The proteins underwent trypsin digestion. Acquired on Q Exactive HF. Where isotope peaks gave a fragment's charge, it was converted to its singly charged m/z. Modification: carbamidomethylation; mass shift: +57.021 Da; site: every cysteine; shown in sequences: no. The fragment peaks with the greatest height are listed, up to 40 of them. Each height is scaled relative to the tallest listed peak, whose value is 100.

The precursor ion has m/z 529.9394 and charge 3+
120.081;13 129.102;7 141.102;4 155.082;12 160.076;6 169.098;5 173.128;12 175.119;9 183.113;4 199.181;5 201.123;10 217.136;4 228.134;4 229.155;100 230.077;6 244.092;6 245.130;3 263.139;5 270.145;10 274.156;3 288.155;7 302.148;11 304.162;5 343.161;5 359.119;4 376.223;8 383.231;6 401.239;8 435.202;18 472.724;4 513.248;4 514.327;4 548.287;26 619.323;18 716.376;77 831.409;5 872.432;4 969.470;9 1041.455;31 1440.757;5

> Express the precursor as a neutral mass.
Taking the proton mass 1.00728 off the m/z and then multiplying by 3 gives 1586.796 Da.

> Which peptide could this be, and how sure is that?
LSSLLNEDPAIMER (0.99)

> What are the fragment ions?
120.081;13[?] 129.102;7[?] 141.102;4[internal PA-CO] 155.082;12[?] 160.076;6[?] 169.098;5[internal PA] 173.128;12[a2] 175.119;9[y1] 183.113;4[b2-H2O] 199.181;5[?] 201.123;10[b2] 217.136;4[internal IM-CO] 228.134;4[internal LN] 229.155;100[?] 230.077;6[?] 244.092;6[internal NE] 245.130;3[internal IM] 263.139;5[?] 270.145;10[b3-H2O] 274.156;3[?] 288.155;7[b3] 302.148;11[?] 304.162;5[y2] 343.161;5[?] 359.119;4[internal NED] 376.223;8[?] 383.231;6[b4-H2O] 401.239;8[b4] 435.202;18[y3] 472.724;4[?] 513.248;4[?] 514.327;4[b5] 548.287;26[y4] 619.323;18[y5] 716.376;77[y6] 831.409;5[y7] 872.432;4[b8] 969.470;9[?] 1041.455;31[?] 1440.757;5[?]